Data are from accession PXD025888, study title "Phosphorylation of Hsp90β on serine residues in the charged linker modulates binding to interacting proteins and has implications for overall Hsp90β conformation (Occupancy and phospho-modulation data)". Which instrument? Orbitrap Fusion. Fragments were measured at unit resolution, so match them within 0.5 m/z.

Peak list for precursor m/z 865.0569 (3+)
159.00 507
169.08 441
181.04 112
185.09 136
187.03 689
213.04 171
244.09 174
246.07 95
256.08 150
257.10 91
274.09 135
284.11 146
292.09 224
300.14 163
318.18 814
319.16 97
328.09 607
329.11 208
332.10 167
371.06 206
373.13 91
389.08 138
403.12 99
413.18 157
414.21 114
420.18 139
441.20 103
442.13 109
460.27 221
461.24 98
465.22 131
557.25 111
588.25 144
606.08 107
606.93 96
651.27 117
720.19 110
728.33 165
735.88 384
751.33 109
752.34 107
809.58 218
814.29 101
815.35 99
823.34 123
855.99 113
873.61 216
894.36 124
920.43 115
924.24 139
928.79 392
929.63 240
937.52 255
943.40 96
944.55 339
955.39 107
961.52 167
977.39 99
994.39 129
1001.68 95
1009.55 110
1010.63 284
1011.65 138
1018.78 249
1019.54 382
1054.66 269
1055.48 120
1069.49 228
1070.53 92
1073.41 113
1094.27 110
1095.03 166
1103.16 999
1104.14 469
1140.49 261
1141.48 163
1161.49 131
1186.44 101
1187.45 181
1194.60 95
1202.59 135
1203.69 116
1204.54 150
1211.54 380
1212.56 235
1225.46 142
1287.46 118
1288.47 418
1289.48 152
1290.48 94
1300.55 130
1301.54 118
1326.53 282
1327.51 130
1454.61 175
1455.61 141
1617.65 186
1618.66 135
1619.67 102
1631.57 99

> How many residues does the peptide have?
Residue count: 22.

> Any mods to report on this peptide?
Yes. What should be reported: a heavy SILAC label on R18 and a heavy SILAC label on K22.

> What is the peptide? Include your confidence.
#1 GESDPAYQQYQDAANNLR[+10.0083]EDYK[+8.0142] (confidence 99%)

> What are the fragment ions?
a2 159.00
b2-H2O 169.08
b2 187.03
a3 246.07
b3-H2O 256.08
b3 274.09
y2-H2O 300.14
y2 318.18
b4-H2O 371.06
b4 389.08
b6 557.25
b7 720.19
y5 728.33
y18+++ 735.88
y13++ 809.58
y14++ 873.61
y15++ or y7-H2O 937.52
y7 955.39
y17++ 1054.66
y8 1069.49
y8 13C 1070.53
y18++ 1103.16
y9 1140.49
y9 13C 1141.48
y20++ 1204.54
y10 1211.54
y10 13C 1212.56
y11 1326.53
y11 13C 1327.51
y12 1454.61
y12 13C 1455.61
y13 1617.65
y13 13C 1618.66

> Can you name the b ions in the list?
b2, b3, b4, b6 and b7.

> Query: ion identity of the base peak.
Peak m/z 1103.16 -> y18++: the last 18 residues (PAYQQYQDAANNLREDYK), charge 2+.

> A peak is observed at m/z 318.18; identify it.
The signal at m/z 318.18 corresponds to y2, namely the last 2 residues (YK), charge 1+.